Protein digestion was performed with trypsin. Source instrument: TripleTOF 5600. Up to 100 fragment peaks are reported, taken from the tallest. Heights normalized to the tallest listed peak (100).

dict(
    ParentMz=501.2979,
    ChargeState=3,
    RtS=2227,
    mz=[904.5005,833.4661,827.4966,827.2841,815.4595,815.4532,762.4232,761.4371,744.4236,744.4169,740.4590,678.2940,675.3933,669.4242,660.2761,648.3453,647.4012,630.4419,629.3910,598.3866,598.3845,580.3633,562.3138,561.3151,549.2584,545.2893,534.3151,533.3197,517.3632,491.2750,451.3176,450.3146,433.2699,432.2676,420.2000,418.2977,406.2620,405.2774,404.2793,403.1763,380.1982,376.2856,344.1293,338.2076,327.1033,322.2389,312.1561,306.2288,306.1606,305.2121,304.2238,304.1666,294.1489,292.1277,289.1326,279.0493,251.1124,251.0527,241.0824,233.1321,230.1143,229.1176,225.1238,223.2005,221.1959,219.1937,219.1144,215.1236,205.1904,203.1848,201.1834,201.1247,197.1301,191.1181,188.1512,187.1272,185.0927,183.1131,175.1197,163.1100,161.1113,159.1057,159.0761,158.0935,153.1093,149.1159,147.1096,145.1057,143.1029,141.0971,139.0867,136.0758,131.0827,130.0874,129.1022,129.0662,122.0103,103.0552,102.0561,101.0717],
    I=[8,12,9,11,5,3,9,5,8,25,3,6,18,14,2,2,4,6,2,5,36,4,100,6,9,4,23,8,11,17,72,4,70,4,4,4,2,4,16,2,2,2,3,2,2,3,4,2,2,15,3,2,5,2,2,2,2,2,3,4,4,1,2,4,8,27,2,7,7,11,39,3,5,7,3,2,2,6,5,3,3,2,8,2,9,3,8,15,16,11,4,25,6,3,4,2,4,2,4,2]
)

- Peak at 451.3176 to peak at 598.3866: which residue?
  Here the gap is 147.0690, a match for phenylalanine (F) with its residue mass of 147.0684.

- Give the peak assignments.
  Q immonium at 101.0717 | E immonium at 102.0561 | internal SA-CO at 131.0827 | internal SA at 159.0761 | internal IS-H2O at 183.1131 | internal AF-CO at 191.1181 | internal IS at 201.1247 | internal AF at 219.1144 | internal SAA at 230.1143 | cleaved tag at 305.2121 | a1+ at 405.2774 | b1+ at 433.2699 | y1+ at 451.3176 | a2+ at 534.3151 | b2-NH3+ at 545.2893 | b2+ at 562.3138 | y2+ at 598.3866 | a3+ at 647.4012 | y3+ at 669.4242 | b3+ at 675.3933 | y4+ at 740.4590 | b4-H2O+ at 744.4169 | b4+ at 762.4232 | b5-H2O+ at 815.4595 | y5+ at 827.4966 | b5+ at 833.4661 | b6+ at 904.5005

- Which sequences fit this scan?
  [iTRAQ8plex]-QEISAAFK[iTRAQ8plex]
Confidence: 0.99
Other contenders: none